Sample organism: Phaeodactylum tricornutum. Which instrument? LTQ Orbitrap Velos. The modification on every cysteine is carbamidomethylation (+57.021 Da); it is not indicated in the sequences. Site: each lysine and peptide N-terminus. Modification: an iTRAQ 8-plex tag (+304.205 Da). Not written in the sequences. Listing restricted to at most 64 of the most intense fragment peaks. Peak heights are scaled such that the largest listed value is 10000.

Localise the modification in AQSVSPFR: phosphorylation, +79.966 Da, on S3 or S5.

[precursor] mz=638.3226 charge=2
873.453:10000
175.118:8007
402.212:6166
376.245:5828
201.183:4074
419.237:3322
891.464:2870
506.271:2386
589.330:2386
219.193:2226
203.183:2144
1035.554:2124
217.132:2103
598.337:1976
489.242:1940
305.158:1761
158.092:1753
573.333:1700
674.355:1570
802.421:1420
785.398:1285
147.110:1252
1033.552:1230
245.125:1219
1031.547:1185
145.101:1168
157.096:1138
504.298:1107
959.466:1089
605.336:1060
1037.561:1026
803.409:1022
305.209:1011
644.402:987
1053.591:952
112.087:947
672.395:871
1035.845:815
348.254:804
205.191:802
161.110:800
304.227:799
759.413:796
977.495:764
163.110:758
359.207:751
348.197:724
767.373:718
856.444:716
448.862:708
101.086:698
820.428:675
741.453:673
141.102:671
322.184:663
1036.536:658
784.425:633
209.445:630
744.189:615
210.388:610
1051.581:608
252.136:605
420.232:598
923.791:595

Modification at S3 explains y4 at 506.271 and y5 at 605.336; modification at S5 does not. The modification is placed on S3, which gives AQS[Phospho]VSPFR.

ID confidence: confident
Peaks accounted for: y1 175.118 | y2 322.184 | y3 419.237 | y4 506.271 | y5 605.336 | b1 376.245 | b2 504.298 | y1-NH3 158.092 | y2-NH3 305.158 | y3-NH3 402.212 | y4-NH3 489.242 | y4-NH3++ 245.125 | y6-H3PO4 674.355 | y7-H3PO4 802.421 | b3-H3PO4 573.333 | b4-H3PO4 672.395 | b5-H3PO4 759.413 | a1 348.254 | precursor-H3PO4++ 589.330 | imm R-NH3 112.087 | intact tag 305.209